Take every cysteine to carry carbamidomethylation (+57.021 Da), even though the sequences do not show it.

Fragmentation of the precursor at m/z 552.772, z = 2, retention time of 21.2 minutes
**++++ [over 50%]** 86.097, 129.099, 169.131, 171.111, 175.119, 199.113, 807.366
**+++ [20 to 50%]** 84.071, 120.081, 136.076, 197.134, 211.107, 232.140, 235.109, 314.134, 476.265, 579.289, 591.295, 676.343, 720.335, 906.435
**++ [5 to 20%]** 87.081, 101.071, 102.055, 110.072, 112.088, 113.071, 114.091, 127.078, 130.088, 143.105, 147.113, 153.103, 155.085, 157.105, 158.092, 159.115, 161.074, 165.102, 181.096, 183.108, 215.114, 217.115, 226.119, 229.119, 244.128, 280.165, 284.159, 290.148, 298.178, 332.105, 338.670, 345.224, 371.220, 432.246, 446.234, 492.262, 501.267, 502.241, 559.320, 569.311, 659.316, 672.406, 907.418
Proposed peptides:
1. TPVSEDMLGR: very strong
Mods: none | Calculated monoisotopic mass: 1103.5281 Da | Explained intensity: 40% | Cleavages seen: 8 of 9 | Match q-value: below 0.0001 | Measured neutral mass: 1103.529 Da | Order not fixed by the main ion series: T1-P2
Matched peaks: y7 (807.366) | imm. L/I (86.097) | a2 (171.111) | y1 (175.119) | y2 (232.140) | y4 (476.265) | y8 (906.435) | y5 (591.295) | y6 (720.335) | b2-H2O (181.096) | y1-NH3 (158.092) | imm. R-NH3 (112.088) | b3 (298.178) | b3-H2O (280.165) | y2-NH3 (215.114) | y3 (345.224) | imm. E (102.055) | internal PVS (284.159)

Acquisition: The sample was taken from Mus musculus. Recorded for this sample: strain: C57BL/6J; material: retina; extract: global proteome (no glycan enrichment). Digestion protease: trypsin. The mass spectrometer used for acquisition was LTQ Orbitrap Velos.